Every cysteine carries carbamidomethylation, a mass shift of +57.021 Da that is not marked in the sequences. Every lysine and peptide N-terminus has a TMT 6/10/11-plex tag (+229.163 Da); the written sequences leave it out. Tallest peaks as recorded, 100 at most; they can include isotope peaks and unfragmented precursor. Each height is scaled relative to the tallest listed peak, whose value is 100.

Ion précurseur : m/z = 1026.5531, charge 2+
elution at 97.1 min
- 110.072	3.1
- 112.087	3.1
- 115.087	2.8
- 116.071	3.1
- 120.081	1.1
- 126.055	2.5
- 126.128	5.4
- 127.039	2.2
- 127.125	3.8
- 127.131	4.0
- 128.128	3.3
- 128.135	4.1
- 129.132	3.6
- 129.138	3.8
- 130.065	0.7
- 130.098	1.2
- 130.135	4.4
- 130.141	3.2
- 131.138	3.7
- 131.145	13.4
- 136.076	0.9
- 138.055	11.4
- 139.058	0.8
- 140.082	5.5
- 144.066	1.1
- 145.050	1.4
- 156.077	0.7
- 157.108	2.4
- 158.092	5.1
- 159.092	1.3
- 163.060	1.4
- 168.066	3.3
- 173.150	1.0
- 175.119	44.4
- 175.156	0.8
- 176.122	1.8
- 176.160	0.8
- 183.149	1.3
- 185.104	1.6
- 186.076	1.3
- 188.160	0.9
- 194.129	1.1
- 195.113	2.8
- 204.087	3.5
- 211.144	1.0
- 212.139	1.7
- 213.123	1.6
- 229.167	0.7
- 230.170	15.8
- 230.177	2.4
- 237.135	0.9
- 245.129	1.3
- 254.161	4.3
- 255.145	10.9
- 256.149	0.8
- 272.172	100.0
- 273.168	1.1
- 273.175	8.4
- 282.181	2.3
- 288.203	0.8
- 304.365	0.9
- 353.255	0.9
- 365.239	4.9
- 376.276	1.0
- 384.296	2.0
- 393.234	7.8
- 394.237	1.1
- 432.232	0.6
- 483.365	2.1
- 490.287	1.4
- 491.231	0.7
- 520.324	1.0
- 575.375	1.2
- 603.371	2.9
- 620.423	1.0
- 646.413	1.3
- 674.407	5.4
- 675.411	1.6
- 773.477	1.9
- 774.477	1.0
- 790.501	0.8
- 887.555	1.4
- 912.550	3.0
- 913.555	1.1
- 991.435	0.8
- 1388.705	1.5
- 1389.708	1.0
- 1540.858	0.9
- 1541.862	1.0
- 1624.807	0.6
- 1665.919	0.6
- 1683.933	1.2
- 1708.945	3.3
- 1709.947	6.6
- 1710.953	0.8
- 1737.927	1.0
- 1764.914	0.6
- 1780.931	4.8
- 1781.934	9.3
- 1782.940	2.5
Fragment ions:
m/z 175.119: y1
m/z 272.172: y2
m/z 393.234: b1
m/z 490.287: b2
m/z 603.371: b3
m/z 674.407: b4
m/z 773.477: b5
m/z 1780.931: b13
m/z 157.108: y1-18
m/z 158.092: y1-17
m/z 254.161: y2-18
m/z 255.145: y2-17
m/z 912.550: b6-17
m/z 365.239: a1
m/z 575.375: a3
m/z 646.413: a4
m/z 183.149: internal PL-28
m/z 211.144: internal PL
m/z 245.129: internal PF
m/z 282.181: internal PLA
m/z 112.087: imm. R-17
m/z 120.081: imm. F
m/z 136.076: imm. Y
m/z 230.170: cleaved tag
m/z 126.128: reporter ion
m/z 127.125: reporter ion
m/z 127.131: reporter ion
m/z 128.128: reporter ion
m/z 128.135: reporter ion
m/z 129.132: reporter ion
m/z 129.138: reporter ion
m/z 130.135: reporter ion
m/z 130.141: reporter ion
m/z 131.138: reporter ion
m/z 131.145: reporter ion
m/z 176.122: y1 isotope
m/z 256.149: y2-17 isotope
m/z 273.175: y2 isotope
m/z 394.237: b1 isotope
m/z 675.411: b4 isotope
m/z 774.477: b5 isotope
m/z 913.555: b6-17 isotope
m/z 1781.934: b13 isotope
m/z 1782.940: b13 2nd isotope
Assignment: YPLAVRPFYTMPDPR, very high
PTMs: only the fixed ones | Monoisotopic mass: 2051.0865 Da | Error: +2.5 ppm | Explained intensity: 76% | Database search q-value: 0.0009 | Neutral mass: 2051.092 Da | Residues the ladder does not order: R6-D13

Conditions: The sample was taken from Homo sapiens. Sample conditions: run type: fraction series; material: cells; fraction: 7. The enzyme used for digestion was trypsin. The spectra come from Q Exactive HF, and fragmentation was by HCD.